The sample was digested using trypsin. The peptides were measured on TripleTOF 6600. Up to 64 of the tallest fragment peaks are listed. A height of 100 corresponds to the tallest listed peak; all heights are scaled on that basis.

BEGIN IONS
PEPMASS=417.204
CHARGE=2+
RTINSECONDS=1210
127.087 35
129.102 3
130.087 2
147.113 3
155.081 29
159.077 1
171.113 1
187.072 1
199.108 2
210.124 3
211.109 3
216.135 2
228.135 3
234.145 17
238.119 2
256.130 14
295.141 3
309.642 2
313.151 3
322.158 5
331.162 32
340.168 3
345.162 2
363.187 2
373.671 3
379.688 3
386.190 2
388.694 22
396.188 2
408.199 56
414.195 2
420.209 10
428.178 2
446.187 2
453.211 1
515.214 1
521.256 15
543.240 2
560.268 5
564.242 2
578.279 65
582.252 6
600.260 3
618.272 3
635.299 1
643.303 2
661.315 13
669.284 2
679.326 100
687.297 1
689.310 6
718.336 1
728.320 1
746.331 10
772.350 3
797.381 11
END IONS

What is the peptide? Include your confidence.
TPGGDTTGK, highly likely, 90%

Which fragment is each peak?
129.102: y(1)-H2O, 130.087: y(1)-NH3, 147.113: y(1), 171.113: a(2), 199.108: b(2), 228.135: a(3), 238.119: b(3)-H2O, 256.130: b(3), 295.141: b(4)-H2O, 309.642: y(7)-NH3++, 313.151: b(4), 408.199: p-H2O++, 428.178: b(5), 521.256: y(5), 560.268: y(6)-H2O, 578.279: y(6), 618.272: y(7)-NH3, 635.299: y(7), 669.284: b(8)-H2O, 687.297: b(8)

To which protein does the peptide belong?
Uncharacterized protein (C4B63_295g14, A0A2V2UJJ2, Trypanosoma cruzi), residues 86 to 94; number of other genes with the same peptide: 2.

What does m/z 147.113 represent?
m/z 147.113 corresponds to y(1), i.e. the last residue (K), charge 1+.

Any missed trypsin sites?
No missed sites.